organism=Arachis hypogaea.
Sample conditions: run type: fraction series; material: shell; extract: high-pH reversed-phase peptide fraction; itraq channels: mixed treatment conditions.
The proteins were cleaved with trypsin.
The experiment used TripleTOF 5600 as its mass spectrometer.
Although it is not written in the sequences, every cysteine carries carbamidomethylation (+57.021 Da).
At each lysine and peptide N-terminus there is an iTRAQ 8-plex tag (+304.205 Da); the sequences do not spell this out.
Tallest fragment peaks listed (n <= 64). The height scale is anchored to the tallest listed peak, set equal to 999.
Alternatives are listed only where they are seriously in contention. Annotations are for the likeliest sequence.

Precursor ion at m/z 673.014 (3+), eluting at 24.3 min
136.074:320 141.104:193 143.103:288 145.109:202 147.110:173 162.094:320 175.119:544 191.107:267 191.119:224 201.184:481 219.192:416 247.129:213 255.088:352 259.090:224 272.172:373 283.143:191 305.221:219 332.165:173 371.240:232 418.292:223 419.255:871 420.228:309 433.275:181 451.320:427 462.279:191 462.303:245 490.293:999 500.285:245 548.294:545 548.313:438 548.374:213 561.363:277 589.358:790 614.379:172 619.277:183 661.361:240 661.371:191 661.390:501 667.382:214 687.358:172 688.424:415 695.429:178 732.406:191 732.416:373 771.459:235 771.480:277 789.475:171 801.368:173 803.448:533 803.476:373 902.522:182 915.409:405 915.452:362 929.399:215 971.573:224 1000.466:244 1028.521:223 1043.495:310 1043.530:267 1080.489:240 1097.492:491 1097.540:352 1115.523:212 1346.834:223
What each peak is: 175.119 y1, 272.172 y2, 371.240 y3, 500.285 y4, 548.294 b2, 661.390 b3, 732.416 b4, 801.368 y7, 803.448 b5, 902.522 b6, 915.409 y8, 1028.521 y9, 1097.540 y10-H2O, 1115.523 y10
Sequence: DQLAAVSLNDADEVPR (0.99)
PTMs: only the fixed ones
Explained intensity: 25%
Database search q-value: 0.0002
Neutral mass: 2016.020 Da
Residues whose order the peaks leave open: D1-Q2, D10-D12